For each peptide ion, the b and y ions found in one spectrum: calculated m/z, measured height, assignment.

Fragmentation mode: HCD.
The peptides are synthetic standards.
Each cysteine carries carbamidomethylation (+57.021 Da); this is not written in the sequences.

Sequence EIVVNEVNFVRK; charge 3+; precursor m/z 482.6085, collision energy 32
    147.113 469 = y1
    243.134 272 = b2
    303.214 99 = y2
    381.735 83 = y6^2+
    402.282 110 = y3
    446.256 167 = y7^2+
    503.277 1000 = y8^2+
    549.351 170 = y4
    552.812 850 = y9^2+
    602.346 366 = y10^2+
    663.394 625 = y5
    762.462 385 = y6
    891.505 230 = y7
    1005.548 382 = y8

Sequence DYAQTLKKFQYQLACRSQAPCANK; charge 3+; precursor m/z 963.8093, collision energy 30
    147.113 292 = y1
    261.156 481 = y2
    279.098 630 = b2
    332.193 270 = y3
    350.135 381 = b3
    478.193 120 = b4
    492.223 99 = y4
    579.241 242 = b5
    589.276 899 = y5
    631.790 91 = y11^2+
    660.313 176 = y6
    692.325 70 = b6
    752.361 71 = y13^2+
    757.886 65 = b12^2+
    833.893 84 = y14^2+
    897.922 208 = y15^2+
    948.515 199 = b8
    971.457 704 = y16^2+
    1008.012 78 = b16^2+
    1035.504 761 = y17^2+
    1051.528 71 = b17^2+
    1099.552 767 = y18^2+
    1115.557 280 = b18^2+
    1151.076 1000 = b19^2+
    1156.094 349 = y19^2+
    1206.617 437 = y20^2+
    1270.647 154 = y21^2+
    1306.165 101 = y22^2+
    1315.136 221 = b22^2+
    1372.158 95 = b23^2+

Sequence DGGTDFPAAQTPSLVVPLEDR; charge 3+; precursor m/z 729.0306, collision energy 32
    173.056 97 = b2
    175.119 146 = y1
    230.077 146 = b3
    290.146 71 = y2
    315.166 105 = y5^2+
    331.125 65 = b4
    446.152 69 = b5
    532.273 32 = y4
    593.220 27 = b6
    629.325 641 = y5
    728.394 1000 = y6
    827.462 119 = y7
    940.546 59 = y8
    1027.578 112 = y9
    1124.631 94 = y10

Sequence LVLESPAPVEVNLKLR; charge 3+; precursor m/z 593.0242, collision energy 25
    175.119 42 = y1
    213.160 562 = b2
    288.203 30 = y2
    326.244 86 = b3
    371.750 14 = y6^2+
    416.298 18 = y3
    455.286 64 = b4
    534.332 295 = y9^2+
    542.318 32 = b5
    569.851 79 = y10^2+
    618.377 707 = y11^2+
    643.425 17 = y5
    661.893 790 = y12^2+
    726.414 288 = y13^2+
    742.493 30 = y6
    782.956 1000 = y14^2+
    832.491 44 = y15^2+
    871.536 30 = y7
    1067.657 136 = y9
    1138.694 14 = y10
    1235.747 27 = y11